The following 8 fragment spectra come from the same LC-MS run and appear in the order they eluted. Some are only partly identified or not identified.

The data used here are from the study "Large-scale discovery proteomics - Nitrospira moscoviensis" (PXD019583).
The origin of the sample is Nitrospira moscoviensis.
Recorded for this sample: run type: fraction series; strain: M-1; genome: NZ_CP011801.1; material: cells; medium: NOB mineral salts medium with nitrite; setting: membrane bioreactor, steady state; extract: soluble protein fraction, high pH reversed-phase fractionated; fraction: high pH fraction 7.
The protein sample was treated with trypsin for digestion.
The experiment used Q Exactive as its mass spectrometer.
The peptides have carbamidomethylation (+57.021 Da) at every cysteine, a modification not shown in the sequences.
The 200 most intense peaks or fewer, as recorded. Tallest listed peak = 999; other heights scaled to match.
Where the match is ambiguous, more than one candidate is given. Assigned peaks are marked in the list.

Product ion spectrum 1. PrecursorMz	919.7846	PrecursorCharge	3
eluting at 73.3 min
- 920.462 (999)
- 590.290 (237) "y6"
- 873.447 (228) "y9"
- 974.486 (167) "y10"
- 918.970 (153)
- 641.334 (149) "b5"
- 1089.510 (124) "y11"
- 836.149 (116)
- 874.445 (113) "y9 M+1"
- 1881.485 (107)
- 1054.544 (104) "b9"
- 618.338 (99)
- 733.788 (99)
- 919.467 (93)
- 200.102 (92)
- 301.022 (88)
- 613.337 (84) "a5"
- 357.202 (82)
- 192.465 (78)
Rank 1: RQEQVPQSTWALGWDTPSVPSSSGR via the M+1 peak - 0.90
Matched intensity: 38%
Bond coverage: 6 of 24
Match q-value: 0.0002
Source protein: Putative Esterase, beta-lactamase family (NITMOv2_0634, A0A0K2G814)
Protein positions: 292-316
Organism: Nitrospira moscoviensis
Neutral mass: 2756.332 Da (M+1 peak)

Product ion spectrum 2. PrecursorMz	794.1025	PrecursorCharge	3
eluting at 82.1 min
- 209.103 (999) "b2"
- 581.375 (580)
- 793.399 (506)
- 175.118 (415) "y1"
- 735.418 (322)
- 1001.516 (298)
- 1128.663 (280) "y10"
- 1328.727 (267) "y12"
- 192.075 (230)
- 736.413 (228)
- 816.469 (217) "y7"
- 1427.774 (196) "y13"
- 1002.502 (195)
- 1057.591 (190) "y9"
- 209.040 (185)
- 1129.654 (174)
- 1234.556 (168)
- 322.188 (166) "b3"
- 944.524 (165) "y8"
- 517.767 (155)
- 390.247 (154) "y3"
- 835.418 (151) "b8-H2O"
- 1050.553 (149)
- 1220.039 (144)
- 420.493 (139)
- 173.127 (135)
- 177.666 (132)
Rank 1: AHITTIDTVVAEALQQAQVSKR via the M+1 peak - 0.90
Matched intensity: 46%
Bond coverage: 10 of 21
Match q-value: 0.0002
Source protein: tRNA N6-adenosine threonylcarbamoyltransferase (gcp, A0A0K2GC22)
Protein positions: 62-83
Organism: Nitrospira moscoviensis
Neutral mass: 2379.286 Da (M+1 peak)

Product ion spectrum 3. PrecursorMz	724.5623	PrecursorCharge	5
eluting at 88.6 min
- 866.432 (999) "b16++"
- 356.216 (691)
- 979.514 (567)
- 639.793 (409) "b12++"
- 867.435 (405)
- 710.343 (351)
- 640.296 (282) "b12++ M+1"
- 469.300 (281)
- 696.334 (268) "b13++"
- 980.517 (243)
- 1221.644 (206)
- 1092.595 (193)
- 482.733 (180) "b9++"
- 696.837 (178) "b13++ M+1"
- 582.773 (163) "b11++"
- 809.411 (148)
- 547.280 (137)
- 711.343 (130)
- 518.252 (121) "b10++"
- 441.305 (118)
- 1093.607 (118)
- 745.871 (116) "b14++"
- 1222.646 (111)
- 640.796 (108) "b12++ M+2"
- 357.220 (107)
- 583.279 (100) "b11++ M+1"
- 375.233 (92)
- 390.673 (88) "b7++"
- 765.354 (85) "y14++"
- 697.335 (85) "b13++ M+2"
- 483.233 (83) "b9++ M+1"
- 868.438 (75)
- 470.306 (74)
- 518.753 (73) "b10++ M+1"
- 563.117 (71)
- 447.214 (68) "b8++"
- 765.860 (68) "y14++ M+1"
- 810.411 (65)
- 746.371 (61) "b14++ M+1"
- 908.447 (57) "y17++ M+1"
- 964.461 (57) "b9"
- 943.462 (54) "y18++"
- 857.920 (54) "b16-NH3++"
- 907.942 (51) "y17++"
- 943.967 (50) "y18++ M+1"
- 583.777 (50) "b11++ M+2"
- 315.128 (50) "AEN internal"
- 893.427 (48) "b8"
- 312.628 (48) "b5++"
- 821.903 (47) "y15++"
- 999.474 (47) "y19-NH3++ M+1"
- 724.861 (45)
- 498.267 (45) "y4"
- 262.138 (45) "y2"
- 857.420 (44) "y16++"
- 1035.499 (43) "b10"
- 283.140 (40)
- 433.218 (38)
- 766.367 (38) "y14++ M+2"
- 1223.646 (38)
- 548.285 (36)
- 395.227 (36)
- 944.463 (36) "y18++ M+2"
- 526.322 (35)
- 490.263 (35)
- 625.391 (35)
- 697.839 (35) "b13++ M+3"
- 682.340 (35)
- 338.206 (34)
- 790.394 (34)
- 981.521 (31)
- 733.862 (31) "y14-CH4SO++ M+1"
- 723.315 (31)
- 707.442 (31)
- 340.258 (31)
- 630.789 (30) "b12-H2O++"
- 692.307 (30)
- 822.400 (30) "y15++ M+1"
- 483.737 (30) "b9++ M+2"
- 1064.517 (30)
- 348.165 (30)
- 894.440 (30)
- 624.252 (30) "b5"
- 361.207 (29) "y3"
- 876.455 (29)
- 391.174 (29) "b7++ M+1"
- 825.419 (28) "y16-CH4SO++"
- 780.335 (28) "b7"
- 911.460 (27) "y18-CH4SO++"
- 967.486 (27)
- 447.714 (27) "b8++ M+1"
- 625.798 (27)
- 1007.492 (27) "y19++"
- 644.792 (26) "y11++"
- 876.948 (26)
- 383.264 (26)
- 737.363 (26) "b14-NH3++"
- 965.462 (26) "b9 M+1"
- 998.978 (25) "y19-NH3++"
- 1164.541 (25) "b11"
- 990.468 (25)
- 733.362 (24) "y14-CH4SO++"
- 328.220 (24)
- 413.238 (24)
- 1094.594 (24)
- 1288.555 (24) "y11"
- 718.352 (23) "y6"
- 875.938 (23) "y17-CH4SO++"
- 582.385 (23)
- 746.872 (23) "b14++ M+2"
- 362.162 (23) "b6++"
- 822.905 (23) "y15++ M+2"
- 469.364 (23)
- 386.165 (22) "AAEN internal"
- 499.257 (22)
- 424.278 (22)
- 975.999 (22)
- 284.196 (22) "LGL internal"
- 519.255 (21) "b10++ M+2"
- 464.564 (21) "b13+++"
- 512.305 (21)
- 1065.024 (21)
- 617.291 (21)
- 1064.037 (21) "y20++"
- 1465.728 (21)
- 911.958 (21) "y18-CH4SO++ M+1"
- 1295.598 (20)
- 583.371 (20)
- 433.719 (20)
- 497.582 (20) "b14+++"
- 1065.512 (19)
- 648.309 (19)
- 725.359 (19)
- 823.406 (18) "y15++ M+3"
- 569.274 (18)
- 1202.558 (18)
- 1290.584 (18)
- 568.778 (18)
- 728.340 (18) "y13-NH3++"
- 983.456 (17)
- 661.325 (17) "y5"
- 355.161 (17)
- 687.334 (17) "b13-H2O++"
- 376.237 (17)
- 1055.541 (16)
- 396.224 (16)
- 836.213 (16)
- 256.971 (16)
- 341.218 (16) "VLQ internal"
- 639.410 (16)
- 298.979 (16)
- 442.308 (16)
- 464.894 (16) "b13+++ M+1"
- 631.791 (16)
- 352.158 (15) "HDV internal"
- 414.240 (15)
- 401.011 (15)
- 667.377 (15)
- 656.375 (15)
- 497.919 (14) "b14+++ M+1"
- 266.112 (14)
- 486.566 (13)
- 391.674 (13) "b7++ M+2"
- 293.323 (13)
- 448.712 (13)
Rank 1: HAYHDVGLAAENLVLQATALGLASHQM(+15.99)AGYHVDK via the M+2 peak - 0.98
Matched intensity: 48%
Bond coverage: 22 of 33
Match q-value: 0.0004
Source protein: Nitroreductase (NITMOv2_0027, A0A0K2G684)
Protein positions: 104-137
Organism: Nitrospira moscoviensis
Neutral mass: 3617.775 Da (M+2 peak)

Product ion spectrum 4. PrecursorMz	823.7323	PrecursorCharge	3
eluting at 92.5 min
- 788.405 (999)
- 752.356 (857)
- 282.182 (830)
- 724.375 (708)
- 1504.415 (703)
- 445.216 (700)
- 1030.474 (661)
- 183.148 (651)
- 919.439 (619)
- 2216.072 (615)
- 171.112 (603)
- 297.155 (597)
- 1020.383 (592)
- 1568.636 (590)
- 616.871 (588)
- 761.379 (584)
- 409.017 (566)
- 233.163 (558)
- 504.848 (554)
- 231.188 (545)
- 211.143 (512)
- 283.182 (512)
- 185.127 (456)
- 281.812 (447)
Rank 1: unassigned
Neutral mass: 2468.175 Da

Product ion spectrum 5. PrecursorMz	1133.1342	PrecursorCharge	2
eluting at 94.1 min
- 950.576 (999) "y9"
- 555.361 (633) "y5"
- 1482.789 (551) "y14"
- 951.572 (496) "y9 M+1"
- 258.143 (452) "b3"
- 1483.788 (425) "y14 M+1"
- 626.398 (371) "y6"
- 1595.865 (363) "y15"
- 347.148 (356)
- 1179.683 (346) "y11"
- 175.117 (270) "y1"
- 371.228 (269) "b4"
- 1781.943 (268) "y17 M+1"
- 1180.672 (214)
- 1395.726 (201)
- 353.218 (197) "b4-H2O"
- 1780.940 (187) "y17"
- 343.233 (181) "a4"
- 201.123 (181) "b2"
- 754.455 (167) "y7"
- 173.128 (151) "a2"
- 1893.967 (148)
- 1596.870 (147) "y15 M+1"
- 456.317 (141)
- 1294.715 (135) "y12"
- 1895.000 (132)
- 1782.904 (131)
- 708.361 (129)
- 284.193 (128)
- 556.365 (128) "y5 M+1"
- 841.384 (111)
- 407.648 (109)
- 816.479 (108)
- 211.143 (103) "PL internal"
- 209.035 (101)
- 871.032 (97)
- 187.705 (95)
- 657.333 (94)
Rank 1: SIGLLGQLSTDTQPVQAPLGLR via the M+1 peak - 0.98
Matched intensity: 75%
Bond coverage: 13 of 21
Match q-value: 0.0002
Source protein: Uncharacterized protein (NITMOv2_1058, A0A0K2G9F8)
Protein positions: 306-327
Organism: Nitrospira moscoviensis
Neutral mass: 2264.254 Da (M+1 peak)

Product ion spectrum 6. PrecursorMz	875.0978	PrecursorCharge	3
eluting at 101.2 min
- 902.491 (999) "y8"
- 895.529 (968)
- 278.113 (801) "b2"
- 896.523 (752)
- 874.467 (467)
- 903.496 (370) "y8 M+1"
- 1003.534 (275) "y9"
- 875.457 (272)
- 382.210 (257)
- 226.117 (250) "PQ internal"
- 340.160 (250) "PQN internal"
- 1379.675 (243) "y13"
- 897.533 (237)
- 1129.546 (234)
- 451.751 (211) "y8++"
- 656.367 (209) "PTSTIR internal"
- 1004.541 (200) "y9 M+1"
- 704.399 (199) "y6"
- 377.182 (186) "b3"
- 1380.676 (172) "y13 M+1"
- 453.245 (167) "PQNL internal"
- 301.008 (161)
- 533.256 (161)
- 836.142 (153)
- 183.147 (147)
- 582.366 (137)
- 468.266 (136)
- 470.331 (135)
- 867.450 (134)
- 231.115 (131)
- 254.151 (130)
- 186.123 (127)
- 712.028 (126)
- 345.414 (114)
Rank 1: YNVWLDPQNLTGSMTPTSTIRID via the M+1 peak - 0.90
Matched intensity: 48%
Bond coverage: 6 of 22
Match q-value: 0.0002
Source protein: EfeO-type cupredoxin-like domain-containing protein (NITMOv2_4044, A0A0K2GHJ8)
Protein positions: 114-136
Organism: Nitrospira moscoviensis
Neutral mass: 2622.272 Da (M+1 peak)

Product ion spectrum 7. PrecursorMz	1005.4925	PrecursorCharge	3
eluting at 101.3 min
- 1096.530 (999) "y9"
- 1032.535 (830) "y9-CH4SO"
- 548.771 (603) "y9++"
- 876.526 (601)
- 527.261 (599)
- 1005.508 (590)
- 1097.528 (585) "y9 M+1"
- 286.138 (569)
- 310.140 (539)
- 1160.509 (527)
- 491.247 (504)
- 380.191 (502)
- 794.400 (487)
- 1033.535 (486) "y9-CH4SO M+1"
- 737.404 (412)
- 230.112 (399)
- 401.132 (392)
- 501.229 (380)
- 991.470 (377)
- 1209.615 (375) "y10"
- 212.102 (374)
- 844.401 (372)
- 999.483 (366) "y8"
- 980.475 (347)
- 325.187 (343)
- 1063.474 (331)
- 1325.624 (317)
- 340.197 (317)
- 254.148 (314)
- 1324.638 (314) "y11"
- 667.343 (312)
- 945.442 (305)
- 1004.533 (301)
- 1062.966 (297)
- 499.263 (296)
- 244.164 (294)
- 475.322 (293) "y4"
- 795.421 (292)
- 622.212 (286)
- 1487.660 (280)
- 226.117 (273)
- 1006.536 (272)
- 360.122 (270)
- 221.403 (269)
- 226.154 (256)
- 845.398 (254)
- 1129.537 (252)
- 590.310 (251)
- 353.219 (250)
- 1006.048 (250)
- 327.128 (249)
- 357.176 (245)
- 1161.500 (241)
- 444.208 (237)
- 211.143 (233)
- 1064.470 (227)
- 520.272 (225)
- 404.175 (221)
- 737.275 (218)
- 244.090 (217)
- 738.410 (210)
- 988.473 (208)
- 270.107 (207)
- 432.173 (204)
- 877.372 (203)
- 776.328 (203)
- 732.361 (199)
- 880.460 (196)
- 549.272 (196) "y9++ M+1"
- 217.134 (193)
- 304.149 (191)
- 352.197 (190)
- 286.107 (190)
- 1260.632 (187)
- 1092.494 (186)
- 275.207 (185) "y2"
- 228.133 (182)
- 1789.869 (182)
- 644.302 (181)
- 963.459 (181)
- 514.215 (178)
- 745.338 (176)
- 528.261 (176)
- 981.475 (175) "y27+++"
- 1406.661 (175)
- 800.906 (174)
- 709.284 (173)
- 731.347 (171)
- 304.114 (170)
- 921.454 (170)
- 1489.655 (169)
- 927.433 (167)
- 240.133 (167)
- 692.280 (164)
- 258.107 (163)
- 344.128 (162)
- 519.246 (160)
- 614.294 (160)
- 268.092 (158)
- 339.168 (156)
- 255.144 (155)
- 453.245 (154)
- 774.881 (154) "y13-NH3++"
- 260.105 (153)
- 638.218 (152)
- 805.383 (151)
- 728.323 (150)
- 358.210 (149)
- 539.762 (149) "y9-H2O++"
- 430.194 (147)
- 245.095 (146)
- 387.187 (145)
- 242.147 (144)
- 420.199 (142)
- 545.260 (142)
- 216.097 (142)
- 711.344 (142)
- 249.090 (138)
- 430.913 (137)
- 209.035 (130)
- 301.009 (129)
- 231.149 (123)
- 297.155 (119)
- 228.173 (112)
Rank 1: AVFPGGPAFSMVTADQLDLPM(+15.99)DFDSLKK via the M+1 peak - 0.60 or another sequence or form - 0.40
Neutral mass: 3013.456 Da (M+1 peak)

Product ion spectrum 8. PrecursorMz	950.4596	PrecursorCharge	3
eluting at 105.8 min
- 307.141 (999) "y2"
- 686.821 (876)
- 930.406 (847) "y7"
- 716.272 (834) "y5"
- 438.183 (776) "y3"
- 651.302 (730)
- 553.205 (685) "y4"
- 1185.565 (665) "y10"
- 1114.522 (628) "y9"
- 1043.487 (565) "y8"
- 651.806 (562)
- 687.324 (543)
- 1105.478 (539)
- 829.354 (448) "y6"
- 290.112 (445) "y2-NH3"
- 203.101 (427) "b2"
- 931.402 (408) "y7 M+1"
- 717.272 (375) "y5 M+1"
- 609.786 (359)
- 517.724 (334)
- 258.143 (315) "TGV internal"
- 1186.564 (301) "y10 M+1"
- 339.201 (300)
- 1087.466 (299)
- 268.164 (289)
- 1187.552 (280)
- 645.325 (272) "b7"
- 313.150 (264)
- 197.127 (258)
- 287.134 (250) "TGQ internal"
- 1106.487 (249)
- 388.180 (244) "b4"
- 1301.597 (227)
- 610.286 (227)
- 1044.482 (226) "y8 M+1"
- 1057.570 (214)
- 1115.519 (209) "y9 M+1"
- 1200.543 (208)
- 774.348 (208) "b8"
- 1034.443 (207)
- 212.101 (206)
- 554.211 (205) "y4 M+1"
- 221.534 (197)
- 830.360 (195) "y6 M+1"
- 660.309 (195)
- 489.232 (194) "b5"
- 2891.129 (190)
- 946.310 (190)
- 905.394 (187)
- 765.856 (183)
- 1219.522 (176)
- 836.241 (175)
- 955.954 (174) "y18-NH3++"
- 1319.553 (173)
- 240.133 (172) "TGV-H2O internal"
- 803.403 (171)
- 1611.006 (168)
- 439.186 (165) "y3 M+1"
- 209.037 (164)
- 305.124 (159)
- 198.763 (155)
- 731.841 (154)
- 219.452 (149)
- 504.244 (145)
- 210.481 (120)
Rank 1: TTGQTGVEM(+15.99)EALTAASVAALTIYDMCK via the M+1 peak - 0.90
Matched intensity: 52%
Bond coverage: 14 of 26
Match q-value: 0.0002
Source protein: Cyclic pyranopterin monophosphate synthase (moaC, A0A0K2GAF4)
Protein positions: 110-136
Organism: Nitrospira moscoviensis
Neutral mass: 2848.357 Da (M+1 peak)